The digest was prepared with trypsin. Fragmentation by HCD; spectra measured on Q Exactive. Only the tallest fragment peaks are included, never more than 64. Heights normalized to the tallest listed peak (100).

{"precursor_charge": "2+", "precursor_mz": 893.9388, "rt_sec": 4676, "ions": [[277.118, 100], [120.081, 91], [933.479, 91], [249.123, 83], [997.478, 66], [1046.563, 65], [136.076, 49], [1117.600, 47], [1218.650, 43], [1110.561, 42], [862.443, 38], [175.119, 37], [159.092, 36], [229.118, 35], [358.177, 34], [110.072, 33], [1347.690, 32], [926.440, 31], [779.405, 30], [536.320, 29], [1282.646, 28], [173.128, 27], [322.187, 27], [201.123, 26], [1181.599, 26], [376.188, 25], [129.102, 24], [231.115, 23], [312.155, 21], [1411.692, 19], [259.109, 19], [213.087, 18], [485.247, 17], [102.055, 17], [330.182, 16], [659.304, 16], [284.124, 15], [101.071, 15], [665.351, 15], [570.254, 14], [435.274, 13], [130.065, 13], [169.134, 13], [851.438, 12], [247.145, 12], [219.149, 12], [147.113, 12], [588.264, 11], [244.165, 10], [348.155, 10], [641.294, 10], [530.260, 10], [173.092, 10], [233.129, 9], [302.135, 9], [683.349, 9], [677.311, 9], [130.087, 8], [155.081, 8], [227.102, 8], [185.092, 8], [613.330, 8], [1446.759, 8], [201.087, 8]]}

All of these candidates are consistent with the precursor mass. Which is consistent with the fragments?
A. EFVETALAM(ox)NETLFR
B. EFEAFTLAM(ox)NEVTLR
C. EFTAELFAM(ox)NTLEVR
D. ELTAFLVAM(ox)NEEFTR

The answer is A. Count of matched b and y ions: 14 for A, 2 for B, 2 for C and 1 for D.

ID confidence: firm, 99%
Fragment assignments: 102.055 is a1; 120.081 is F immonium; 155.081 is internal TA-18; 173.092 is internal TA; 175.119 is y1; 201.123 is internal VE-28; 219.149 is internal FV-28; 229.118 is internal VE; 247.145 is internal FV; 249.123 is a2; 259.109 is b2-18; 277.118 is b2; 284.124 is internal ETA-18; 302.135 is internal ETA; 322.187 is y2; 358.177 is b3-18; 376.188 is b3; 435.274 is y3; 536.320 is y4; 588.264 is b5-18; 659.304 is b6-18; 677.311 is b6; 779.405 is y6; 862.443 is y7-64; 926.440 is y7; 933.479 is y8-64; 997.478 is y8; 1046.563 is y9-64; 1110.561 is y9; 1117.600 is y10-64; 1181.599 is y10; 1218.650 is y11-64; 1282.646 is y11; 1347.690 is y12-64; 1411.692 is y12; 1446.759 is y13-64